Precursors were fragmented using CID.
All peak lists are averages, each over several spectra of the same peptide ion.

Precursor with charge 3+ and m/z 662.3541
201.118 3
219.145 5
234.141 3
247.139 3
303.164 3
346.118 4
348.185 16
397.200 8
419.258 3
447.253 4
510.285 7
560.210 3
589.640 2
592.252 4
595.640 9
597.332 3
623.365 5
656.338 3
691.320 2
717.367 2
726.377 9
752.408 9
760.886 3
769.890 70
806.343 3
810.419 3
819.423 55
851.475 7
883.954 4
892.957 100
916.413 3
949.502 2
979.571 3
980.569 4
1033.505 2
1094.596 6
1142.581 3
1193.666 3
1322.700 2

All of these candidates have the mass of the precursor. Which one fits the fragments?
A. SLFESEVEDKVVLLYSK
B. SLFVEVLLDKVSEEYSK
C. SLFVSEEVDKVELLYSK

Select C (SLFVSEEVDKVELLYSK).

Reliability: 0.99
Fragment ions: b2 = 201.118; y2 = 234.141; y4-NH3^2 = 247.139; SEE internal = 346.118; b3 = 348.185; y3 = 397.200; a4 = 419.258; b4 = 447.253; y4 = 510.285; y15^3 = 595.640; y10^2 = 597.332; y5 = 623.365; p-H2O^3 = 656.338; y12-H2O^2 = 717.367; y12^2 = 726.377; y6 = 752.408; y13-H2O^2 = 760.886; y13^2 = 769.890; y14-H2O^2 = 810.419; y14^2 = 819.423; y7 = 851.475; y15-H2O^2 = 883.954; y15^2 = 892.957; y16^2 = 949.502; y8 = 979.571; y8+i = 980.569; y9 = 1094.596; y10 = 1193.666; y11 = 1322.700